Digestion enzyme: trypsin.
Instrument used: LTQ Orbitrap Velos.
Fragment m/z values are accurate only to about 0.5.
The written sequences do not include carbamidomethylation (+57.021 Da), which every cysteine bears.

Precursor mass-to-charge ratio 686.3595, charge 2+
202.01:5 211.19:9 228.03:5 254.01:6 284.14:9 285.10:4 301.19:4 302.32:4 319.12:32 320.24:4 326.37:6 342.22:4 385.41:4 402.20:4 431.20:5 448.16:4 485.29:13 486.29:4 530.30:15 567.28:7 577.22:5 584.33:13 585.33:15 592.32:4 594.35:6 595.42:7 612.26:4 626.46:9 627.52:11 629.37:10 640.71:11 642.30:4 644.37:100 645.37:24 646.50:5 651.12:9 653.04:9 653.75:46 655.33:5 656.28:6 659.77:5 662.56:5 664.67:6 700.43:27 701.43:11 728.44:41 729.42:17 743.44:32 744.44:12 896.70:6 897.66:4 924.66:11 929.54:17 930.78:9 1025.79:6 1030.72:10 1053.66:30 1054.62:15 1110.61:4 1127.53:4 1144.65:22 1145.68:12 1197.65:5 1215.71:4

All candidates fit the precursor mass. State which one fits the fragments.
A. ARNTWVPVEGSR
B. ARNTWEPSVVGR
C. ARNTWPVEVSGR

Candidate A. Ion types: b and y; matched: 16 for A, 9 for B and 12 for C.

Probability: 99%
Peaks accounted for:
319.12  y3
448.16  y4
644.37  y6
743.44  y7
929.54  y8
1030.72  y9
1144.65  y10
651.12  y11(2+)
342.22  b3
629.37  b5
728.44  b6
924.66  b8
1053.66  b9
1110.61  b10
1197.65  b11
301.19  y3-H2O
431.20  y4-NH3
530.30  y5-NH3
626.46  y6-H2O
1127.53  y10-NH3
211.19  b2-NH3
612.26  b5-NH3
700.43  a6
645.37  y6 iso1
729.42  b6 iso1
744.44  y7 iso1
1054.62  b9 iso1
1145.68  y10 iso1